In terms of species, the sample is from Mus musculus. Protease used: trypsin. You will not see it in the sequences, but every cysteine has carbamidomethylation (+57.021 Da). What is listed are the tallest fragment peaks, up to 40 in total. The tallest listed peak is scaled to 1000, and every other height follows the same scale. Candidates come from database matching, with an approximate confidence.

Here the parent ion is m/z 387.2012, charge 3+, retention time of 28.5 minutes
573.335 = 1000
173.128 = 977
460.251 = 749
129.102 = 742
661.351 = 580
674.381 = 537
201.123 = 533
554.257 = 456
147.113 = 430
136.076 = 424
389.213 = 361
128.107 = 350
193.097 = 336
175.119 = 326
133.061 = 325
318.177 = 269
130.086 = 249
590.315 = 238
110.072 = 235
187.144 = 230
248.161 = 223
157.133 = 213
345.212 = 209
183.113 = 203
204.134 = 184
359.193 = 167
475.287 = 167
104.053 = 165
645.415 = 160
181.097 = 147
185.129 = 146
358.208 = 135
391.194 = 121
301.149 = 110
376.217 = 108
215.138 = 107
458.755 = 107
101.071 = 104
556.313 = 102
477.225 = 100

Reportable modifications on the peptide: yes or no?
No, there is none to report.

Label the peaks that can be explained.
101.071 immonium Q, 104.053 immonium M, 129.102 y1-H2O, 130.086 y1-NH3, 147.113 y1, 248.161 y2, 358.208 y3-H2O, 359.193 y3-NH3, 376.217 y3, 458.755 y8++, 475.287 y4

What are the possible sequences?
DQRPGMVQTK
Certainty: 0.99

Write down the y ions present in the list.
y1, y2, y3, y4 and y8.

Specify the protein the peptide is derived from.
Receptor-type tyrosine-protein phosphatase N2 (Ptprn2, P80560), residues 969 to 978.

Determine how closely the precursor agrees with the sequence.
Compared with the calculated m/z (387.2011), the error amounts to +0.2 ppm.

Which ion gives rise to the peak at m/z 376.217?
Ion: y3. m/z: 376.217. Corresponds to the last 3 residues (QTK), charge 1+.